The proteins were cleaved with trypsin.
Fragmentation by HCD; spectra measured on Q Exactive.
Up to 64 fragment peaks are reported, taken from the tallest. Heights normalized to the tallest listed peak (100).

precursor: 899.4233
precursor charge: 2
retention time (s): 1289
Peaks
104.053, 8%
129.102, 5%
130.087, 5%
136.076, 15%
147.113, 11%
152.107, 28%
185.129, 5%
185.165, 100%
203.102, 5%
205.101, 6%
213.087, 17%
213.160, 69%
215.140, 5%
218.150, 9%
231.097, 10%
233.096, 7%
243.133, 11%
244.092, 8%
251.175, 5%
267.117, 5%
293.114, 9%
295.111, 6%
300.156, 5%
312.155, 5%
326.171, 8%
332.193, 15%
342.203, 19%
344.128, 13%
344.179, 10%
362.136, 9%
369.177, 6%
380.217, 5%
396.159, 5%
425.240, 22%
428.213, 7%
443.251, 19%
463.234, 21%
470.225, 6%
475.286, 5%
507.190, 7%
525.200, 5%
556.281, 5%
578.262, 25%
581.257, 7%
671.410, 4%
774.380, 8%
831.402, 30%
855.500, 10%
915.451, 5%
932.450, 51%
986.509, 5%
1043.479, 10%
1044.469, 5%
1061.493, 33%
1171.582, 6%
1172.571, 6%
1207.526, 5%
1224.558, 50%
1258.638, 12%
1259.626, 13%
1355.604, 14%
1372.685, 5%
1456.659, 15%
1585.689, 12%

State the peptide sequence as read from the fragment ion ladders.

Converting the precursor at m/z 899.4233 (2+) to neutral mass gives 1796.832 Da.

y series, read from the C-terminus, starting from water plus a proton (19.018):
y1 147.113: +128.095 = K
y2 218.150: +71.037 = A
y3 332.193: +114.043 = N
y4 463.234: +131.041 = M
y5 578.262: +115.028 = D
y(n) 774.380: +196.118 = a gap, perhaps P + V
y(n) 831.402: +57.022 = G
y(n) 932.450: +101.048 = T
y(n) 1061.493: +129.043 = E
y(n) 1224.558: +163.065 = Y
y(n) 1355.604: +131.046 = M
y(n) 1456.659: +101.055 = T
y(n) 1585.689: +129.030 = E
Difference between MH+ and the last y ion: 212.15 = a gap, perhaps L/I + V

Starting from a proton (1.007), the b series reads from the N-terminus:
b2 213.160: +212.153 = a gap, perhaps L/I + V
b3 342.203: +129.043 = E
b4 443.251: +101.048 = T

These singly charged ions give only part of the sequence: <gap 212.153>ETMYETG<gap 196.118>DMNAK.

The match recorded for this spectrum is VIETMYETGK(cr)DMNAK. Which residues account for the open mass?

The gap of 212.153 is VI, calculated 212.152.
The gap of 196.118 is K(cr), calculated 196.121.
Total: 1796.832 Da calculated, 1796.832 Da from the precursor.

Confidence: 99%
Ions assigned:
147.113 → y1
218.150 → y2
332.193 → y3
463.234 → y4
578.262 → y5
774.380 → y6
831.402 → y7
932.450 → y8
1061.493 → y9
1224.558 → y10
1355.604 → y11
1456.659 → y12
1585.689 → y13
213.160 → b2
342.203 → b3
443.251 → b4
129.102 → y1-H2O
130.087 → y1-NH3
1043.479 → y9-H2O
1044.469 → y9-NH3
1207.526 → y10-NH3
425.240 → b4-H2O
556.281 → b5-H2O
185.165 → a2
203.102 → ET-CO internal
205.101 → TM-CO internal
213.087 → ET-H2O internal
215.140 → IE-CO internal
231.097 → ET internal
233.096 → TM internal
243.133 → IE internal
267.117 → MY-CO internal
293.114 → YE internal
295.111 → MY internal
312.155 → K(cr)D internal
326.171 → IET-H2O internal
344.128 → ETM-H2O internal
344.179 → IET internal
362.136 → ETM internal
369.177 → GK(cr)D internal
396.159 → TMY internal
470.225 → TGK(cr)D internal
525.200 → ETMY internal
104.053 → imm(M)
136.076 → imm(Y)